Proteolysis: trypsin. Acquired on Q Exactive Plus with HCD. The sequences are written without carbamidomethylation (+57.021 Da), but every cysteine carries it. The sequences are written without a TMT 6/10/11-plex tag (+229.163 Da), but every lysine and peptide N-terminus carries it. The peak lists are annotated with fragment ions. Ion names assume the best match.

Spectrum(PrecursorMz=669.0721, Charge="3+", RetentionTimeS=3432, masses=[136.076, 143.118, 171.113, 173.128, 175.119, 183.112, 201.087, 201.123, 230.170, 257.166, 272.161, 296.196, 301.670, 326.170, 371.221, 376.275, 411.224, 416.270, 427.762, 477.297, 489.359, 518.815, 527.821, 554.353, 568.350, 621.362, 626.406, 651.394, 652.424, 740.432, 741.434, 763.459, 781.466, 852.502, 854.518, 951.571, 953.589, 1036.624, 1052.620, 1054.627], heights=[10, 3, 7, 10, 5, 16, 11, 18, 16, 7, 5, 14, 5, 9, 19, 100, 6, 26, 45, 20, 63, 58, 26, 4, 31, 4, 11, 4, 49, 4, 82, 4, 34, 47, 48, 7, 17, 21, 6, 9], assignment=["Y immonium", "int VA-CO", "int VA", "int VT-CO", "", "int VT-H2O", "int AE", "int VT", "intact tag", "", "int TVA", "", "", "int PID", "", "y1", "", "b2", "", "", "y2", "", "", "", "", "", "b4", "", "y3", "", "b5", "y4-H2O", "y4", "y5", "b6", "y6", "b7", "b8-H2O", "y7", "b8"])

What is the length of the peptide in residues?
Residues: 14.

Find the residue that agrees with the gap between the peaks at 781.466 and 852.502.
Taking the difference yields 71.036, in agreement with alanine (A), residue mass 71.037.

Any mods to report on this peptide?
No modifications to list.

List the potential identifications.
SVPIDLVTVAEYLK (99%)

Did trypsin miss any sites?
None.

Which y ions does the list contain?
y1, y2, y3, y4, y5, y6 and y7.